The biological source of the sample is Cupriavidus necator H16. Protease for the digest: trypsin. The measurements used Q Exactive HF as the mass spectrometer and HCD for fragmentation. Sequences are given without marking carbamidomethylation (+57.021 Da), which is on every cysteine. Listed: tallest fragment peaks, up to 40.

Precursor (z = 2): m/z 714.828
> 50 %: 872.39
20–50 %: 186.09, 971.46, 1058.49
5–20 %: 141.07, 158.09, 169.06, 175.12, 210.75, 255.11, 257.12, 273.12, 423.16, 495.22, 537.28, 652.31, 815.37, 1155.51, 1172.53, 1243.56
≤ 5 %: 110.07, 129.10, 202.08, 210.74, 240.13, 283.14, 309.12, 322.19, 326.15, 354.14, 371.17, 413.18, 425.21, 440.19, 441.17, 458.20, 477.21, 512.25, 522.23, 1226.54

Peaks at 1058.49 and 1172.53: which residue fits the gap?
The spacing of 114.04 matches asparagine (N), whose residue mass is 114.04.

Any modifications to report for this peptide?
None.

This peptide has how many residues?
13 residues in total.

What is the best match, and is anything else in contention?
ANANSVGYDTNFR (very high)

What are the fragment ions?
* 175.12 = y1
* 322.19 = y2
* 537.28 = y4
* 652.31 = y5
* 815.37 = y6
* 872.39 = y7
* 971.46 = y8
* 1058.49 = y9
* 1172.53 = y10
* 1243.56 = y11
* 186.09 = b2
* 257.12 = b3
* 371.17 = b4
* 458.20 = b5
* 1155.51 = y10-NH3
* 1226.54 = y11-NH3
* 169.06 = b2-NH3
* 354.14 = b4-NH3
* 440.19 = b5-H2O
* 441.17 = b5-NH3
* 158.09 = a2
* 202.08 = int(NS)
* 255.11 = int(ANS-H2O)
* 273.12 = int(ANS)

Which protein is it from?
Bifunctional purine biosynthesis protein PurH (purH, Q0KEC0), residues 159 to 171.

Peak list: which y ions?
y1, y2, y4, y5, y6, y7, y8, y9, y10 and y11.